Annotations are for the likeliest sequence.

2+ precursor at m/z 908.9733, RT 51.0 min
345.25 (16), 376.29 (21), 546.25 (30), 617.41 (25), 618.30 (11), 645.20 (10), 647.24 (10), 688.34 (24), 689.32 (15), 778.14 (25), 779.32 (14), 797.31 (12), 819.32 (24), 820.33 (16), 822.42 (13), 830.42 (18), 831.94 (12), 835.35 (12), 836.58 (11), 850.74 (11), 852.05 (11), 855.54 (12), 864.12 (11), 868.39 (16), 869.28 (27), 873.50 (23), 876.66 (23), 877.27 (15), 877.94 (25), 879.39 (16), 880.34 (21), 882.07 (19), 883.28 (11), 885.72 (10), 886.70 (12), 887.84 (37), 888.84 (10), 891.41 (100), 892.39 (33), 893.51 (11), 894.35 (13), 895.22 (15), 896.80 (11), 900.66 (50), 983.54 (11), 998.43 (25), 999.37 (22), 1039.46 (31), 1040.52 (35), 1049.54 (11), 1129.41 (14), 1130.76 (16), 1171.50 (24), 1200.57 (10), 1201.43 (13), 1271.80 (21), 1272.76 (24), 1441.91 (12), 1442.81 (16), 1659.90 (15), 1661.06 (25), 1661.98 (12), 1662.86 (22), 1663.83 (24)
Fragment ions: 376.29 -> y1 +K[+229.1629] | 617.41 -> y3 +AK[+42.0106] | 688.34 -> y4 +A | 819.32 -> y5 +M | 1039.46 -> y7 +GY | 1271.80 -> y9 +TM | 345.25 -> b1 +[+229.1629]-D | 647.24 -> b4 +NST | 778.14 -> b5 +M | 835.35 -> b6 +G | 998.43 -> b7 +Y | 1129.41 -> b8 +M | 1200.57 -> b9 +A | 546.25 -> b3 or y2 | 618.30 -> y3 iso1 | 779.32 -> b5 iso1 | 820.33 -> y5 iso1
Proposed peptide: [+229.1629]-DNSTMGYMAAK[+42.0106]K[+229.1629] - firm
Mods: a TMT 6/10/11-plex tag on the N-terminus, acetylation on K11 and a TMT 6/10/11-plex tag on K12; Elemental formula: C72[13C]8H131N17[15N]2O24S2; Monoisotopic mass: 1815.9265 Da; Precursor mass error: +3.1 ppm; Backbone bonds with an ion: 9 of 11; From protein: Heat shock protein HSP 90-alpha (HSP90AA1, P07900); Protein positions: 621-632; Organism: Homo sapiens; Observed mass: 1815.932 Da

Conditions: Sample origin: Homo sapiens. The sample: material: cells; health: high grade serous ovarian cancer; extract: acetyl-lysine peptide enrichment (acetylome); multiplexed conditions: cell line pairs (platinum-sensitive and resistant), carboplatin 8 h, 24 h or vehicle, plus bridge channel. For digestion, trypsin was used. Spectra were acquired by CID fragmentation; the instrument was Orbitrap Fusion. MS2 resolution: low (0.5 m/z tolerance).